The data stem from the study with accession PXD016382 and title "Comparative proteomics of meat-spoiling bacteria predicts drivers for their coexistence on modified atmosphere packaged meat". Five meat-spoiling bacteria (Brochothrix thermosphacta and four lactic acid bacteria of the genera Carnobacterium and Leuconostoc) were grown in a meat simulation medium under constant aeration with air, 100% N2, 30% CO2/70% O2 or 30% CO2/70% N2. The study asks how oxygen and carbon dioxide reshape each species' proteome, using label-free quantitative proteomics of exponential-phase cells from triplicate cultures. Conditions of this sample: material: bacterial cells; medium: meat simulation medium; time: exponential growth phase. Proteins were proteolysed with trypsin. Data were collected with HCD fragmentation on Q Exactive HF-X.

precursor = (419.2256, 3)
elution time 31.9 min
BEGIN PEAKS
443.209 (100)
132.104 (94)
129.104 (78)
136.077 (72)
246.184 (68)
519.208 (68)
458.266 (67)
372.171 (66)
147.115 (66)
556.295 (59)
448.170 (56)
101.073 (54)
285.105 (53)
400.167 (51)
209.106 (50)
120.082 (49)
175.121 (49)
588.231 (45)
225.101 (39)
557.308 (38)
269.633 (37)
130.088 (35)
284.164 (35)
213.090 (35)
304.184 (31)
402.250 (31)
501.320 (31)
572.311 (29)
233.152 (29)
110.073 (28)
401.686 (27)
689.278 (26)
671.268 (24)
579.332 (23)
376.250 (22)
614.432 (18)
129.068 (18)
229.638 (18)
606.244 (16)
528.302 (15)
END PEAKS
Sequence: AHYALQNPDVK (99%)
Modified residues: none
Monoisotopic mass: 1254.6357 Da
Mass error: +15.3 ppm
Explained intensity: 46%
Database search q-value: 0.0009
Order not fixed by the main ion series: A1-H2, P8-D9
Interpreted peaks:
147.115 → y1
246.184 → y2
458.266 → y4
229.638 → y4^2
572.311 → y5
209.106 → b2
372.171 → b3
443.209 → b4
556.295 → b5
129.104 → y1-H2O
130.088 → y1-NH3
528.302 → a5
101.073 → Q immonium
110.073 → H immonium
136.077 → Y immonium